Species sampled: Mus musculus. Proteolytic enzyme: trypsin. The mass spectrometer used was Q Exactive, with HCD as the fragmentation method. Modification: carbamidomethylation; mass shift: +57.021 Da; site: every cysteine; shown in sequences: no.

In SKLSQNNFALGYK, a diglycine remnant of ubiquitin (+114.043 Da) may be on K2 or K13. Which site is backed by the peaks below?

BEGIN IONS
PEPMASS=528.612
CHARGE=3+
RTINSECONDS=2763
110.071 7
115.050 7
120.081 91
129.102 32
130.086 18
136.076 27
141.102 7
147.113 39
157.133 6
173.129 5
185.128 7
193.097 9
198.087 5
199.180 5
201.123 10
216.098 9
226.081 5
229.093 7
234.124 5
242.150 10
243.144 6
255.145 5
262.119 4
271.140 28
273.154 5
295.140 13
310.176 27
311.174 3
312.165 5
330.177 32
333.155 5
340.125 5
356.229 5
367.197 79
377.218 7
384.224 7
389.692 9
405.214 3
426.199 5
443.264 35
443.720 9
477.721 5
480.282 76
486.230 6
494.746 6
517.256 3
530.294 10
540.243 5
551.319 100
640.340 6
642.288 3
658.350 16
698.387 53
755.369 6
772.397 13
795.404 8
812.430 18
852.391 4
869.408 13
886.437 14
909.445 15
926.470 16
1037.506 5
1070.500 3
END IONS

The ions y3+ at 367.197, y4+ at 480.282 and y5+ at 551.319 fit K2 and not K13. The modification is on K2: SK[GG]LSQNNFALGYK.

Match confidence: almost certain, 99%
Peak labels: 120.081: immonium F, 129.102: y1-H2O+, 130.086: y1-NH3+, 136.076: immonium Y, 147.113: y1+, 157.133: int(AL-CO), 173.129: int(LS-CO), 185.128: int(AL), 198.087: int(SQ-H2O), 201.123: int(LS), 216.098: int(SQ), 229.093: int(NN), 234.124: int(NF-CO), 242.150: int(ALG), 262.119: int(NF), 310.176: y2+, 312.165: b2-H2O+, 330.177: b2+, 333.155: int(NFA), 356.229: int(K[GG]L), 367.197: y3+, 405.214: int(ALGY), 443.264: b3+, 443.720: b7++, 480.282: y4+, 517.256: b8++, 530.294: b4+, 551.319: y5+, 640.340: b5-H2O+, 658.350: b5+, 698.387: y6+, 755.369: b6-NH3+, 772.397: b6+, 795.404: y7-NH3+, 812.430: y7+, 869.408: b7-NH3+, 886.437: b7+, 909.445: y8-NH3+, 926.470: y8+, 1037.506: y9-NH3+